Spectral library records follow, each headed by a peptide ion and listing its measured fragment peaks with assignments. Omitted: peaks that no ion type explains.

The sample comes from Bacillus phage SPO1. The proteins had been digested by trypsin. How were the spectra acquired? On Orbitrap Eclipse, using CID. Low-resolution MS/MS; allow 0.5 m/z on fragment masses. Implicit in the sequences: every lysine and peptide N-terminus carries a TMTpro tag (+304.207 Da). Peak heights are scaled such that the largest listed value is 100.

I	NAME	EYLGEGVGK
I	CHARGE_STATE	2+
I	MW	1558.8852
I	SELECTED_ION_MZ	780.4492
# peak_mz	intensity	annotation
434.15	42	b1
451.21	15	y1
508.13	82	y2
597.09	47	b2
607.09	14	y3
664.20	84	y4
682.31	12	a3
710.10	70	b3
771.34	22	p-H2O 2+
793.13	11	y5
850.25	82	y6
851.34	17	y6 M+1
896.26	100	b5
953.23	28	b6
963.35	42	y7
1109.29	14	b8
1126.32	53	y8
1127.12	12	y8 M+1
$$$$
Assignment confidence: 99%

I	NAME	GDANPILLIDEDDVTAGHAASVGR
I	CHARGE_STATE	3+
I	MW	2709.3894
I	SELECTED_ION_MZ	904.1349
# peak_mz	intensity	annotation
380.00	18	b5 2+
436.72	65	b6 2+
489.14	25	y5
560.06	29	y6
570.87	22	y12 2+
662.06	100	b4
663.04	21	b4 M+1
697.01	18	y7
754.01	52	y8
755.06	24	y8 M+1
825.30	53	y9
872.28	44	b6
926.34	62	y10
985.15	37	b7
1076.22	20	b18 2+
1111.77	43	b19 2+
1147.12	22	b20 2+
1211.38	26	b9
1231.02	18	b22-H2O 2+
$$$$
Assignment confidence: 99%

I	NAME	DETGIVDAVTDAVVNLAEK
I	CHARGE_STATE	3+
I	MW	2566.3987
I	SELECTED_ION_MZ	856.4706
# peak_mz	intensity	annotation
451.16	18	y1
562.20	8	y2-H2O
563.07	3	y2-H2O M+1
580.11	31	y2
581.13	3	y2 M+1
602.90	9	b9 2+
633.07	10	b3-NH3 or y3-H2O
651.17	25	y3
652.23	7	y3 M+1
746.37	27	b12 2+
764.28	7	y4
795.89	44	b13 2+
820.27	4	b5
845.14	5	b14 2+
878.25	16	y5
879.24	4	y5 M+1
958.95	100	b16 2+
994.50	46	b17 2+
1049.99	2	b18-H2O 2+
1059.12	14	b18 2+
1204.35	5	b9
1205.30	3	b9 M+1
1420.49	2	b11
1590.48	3	b13
$$$$
Assignment confidence: 99%

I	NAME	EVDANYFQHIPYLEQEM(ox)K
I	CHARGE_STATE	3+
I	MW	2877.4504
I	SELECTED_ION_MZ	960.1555
# peak_mz	intensity	annotation
451.19	6	y1
648.07	9	b3
679.13	12	y8 2+
704.83	100	b9 2+
761.43	98	b10 2+
832.96	5	b5
938.99	58	b13-H2O 2+
942.28	8	y12 2+
996.11	10	b6
1012.51	7	b14 2+
1116.31	9	y15 2+
1141.04	7	b16 2+
1271.18	16	b8
1357.34	55	y8
1470.38	5	y9
$$$$
Assignment confidence: 99%